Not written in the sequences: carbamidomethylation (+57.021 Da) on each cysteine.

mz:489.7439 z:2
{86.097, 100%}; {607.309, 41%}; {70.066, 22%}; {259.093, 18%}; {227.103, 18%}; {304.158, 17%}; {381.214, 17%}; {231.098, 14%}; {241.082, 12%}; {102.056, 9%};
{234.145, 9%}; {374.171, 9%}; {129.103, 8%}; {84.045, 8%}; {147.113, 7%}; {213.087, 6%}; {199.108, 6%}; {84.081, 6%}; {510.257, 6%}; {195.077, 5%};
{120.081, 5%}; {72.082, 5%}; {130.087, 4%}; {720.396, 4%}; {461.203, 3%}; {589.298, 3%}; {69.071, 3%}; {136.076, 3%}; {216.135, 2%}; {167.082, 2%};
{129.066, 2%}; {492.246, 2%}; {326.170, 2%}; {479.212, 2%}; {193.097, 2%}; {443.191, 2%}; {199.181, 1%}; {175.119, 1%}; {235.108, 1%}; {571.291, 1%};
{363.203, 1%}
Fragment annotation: 70.066 = imm. P, 84.045 = imm. E-18, 84.081 = imm. K-17, 86.097 = imm. L/I, 102.056 = a1, 120.081 = imm. F, 129.103 = y1-18, 130.087 = y1-17, 147.113 = y1, 199.108 = PE-28 internal, 216.135 = y2-18, 227.103 = PE internal, 231.098 = a2, 234.145 = y2, 235.108 = FS internal, 241.082 = b2-18, 259.093 = b2, 304.158 = y5^2, 363.203 = y3-18, 374.171 = PEF internal, 381.214 = y3, 461.203 = PEFS internal, 492.246 = y4-18, 510.257 = y4, 589.298 = y5-18, 607.309 = y5, 720.396 = y6
Proposed sequence: EEIPEFSK
ID confidence: almost certain, 99%
Mods: none; Mass error: +2.7 ppm; Matched intensity: 90%; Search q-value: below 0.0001; Source protein: NADPH--cytochrome P450 reductase (Por, P37040); Position in protein: 49-56; Organism: Mus musculus; Observed mass: 977.473 Da; Order not fixed by the main ion series: none

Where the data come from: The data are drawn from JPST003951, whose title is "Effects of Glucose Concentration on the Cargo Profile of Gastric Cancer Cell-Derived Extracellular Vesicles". The sample material stems from Mus musculus. The sample was digested using trypsin. MS/MS acquired on Q Exactive.